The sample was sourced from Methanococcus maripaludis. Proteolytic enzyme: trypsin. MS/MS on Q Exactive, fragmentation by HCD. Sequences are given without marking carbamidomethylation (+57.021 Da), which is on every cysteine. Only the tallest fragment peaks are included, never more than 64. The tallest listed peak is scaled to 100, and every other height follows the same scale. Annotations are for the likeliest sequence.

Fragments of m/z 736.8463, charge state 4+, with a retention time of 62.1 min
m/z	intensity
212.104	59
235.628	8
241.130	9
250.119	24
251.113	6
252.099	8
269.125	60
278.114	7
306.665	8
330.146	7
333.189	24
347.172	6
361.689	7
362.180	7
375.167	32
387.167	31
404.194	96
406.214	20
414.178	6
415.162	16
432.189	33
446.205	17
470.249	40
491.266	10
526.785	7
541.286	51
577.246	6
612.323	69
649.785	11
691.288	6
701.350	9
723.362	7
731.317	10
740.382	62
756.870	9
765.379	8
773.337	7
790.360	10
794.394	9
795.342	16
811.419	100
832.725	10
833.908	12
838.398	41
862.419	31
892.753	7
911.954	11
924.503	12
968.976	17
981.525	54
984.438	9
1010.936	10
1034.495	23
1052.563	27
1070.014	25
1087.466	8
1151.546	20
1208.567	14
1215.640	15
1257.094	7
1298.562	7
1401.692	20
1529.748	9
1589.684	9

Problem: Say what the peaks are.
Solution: y(3) +SAR (333.19), y(4) +H (470.25), y(4)^2 (235.63), y(5) +A (541.29), y(6) +A (612.32), y(6)^2 (306.67), y(7) +Q (740.38), y(8) +A (811.42), y(8)^2 (406.21), y(9) +I (924.50), y(10) +G (981.53), y(10)^2 (491.27), y(11) +A (1052.56), y(11)^2 (526.79), y(14) +GEY (1401.69), y(14)^2 (701.35), y(15) +Q (1529.75), y(15)^2 (765.38), y(16)^2 +H (833.91), y(17)^2 +G (862.42), y(18)^2 +V (911.95), y(19)^2 +N (968.98), y(20)^2 +M (1034.50), y(21)^2 +A (1070.01), y(22)^2 +Y (1151.55), y(23)^2 +N (1208.57), y(24)^2 +P (1257.09), y(24)^3 (838.40), y(25)^3 +Y (892.75), b(3) +GPN (269.13), b(4) +Y (432.19), b(19)^2 (1010.94), y(7)-NH3 (723.36), y(7)-H2O^2 (361.69), y(7)-NH3^2 (362.18), y(8)-NH3 (794.39), y(15)-NH3^2 (756.87), b(3)-H2O (251.11), b(3)-NH3 (252.10), b(4)-H2O (414.18), b(4)-NH3 (415.16), a(3) (241.13), a(4) (404.19), internal-PN (212.10), internal-NY-CO (250.12), internal-NY (278.11), internal-PNY (375.17), internal-PNYA (446.21), internal-PNYAM (577.25), internal-PNYAMN (691.29)

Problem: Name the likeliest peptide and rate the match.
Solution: GPNYPNYAMNVGHQGEYAGIAQAAHSAR (confidence 99%)

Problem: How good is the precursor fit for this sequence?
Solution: From the calculated m/z, 736.8440, an error of +3.1 ppm follows.

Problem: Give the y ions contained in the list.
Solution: y3, y4, y5, y6, y7, y8, y9, y10, y11, y14, y15, y16, y17, y18, y19, y20, y21, y22, y23, y24 and y25.

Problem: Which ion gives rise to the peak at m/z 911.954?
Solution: m/z 911.954 is y(18)^2: the last 18 residues (VGHQGEYAGIAQAAHSAR), charge 2+.

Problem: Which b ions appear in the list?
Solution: b3, b4 and b19.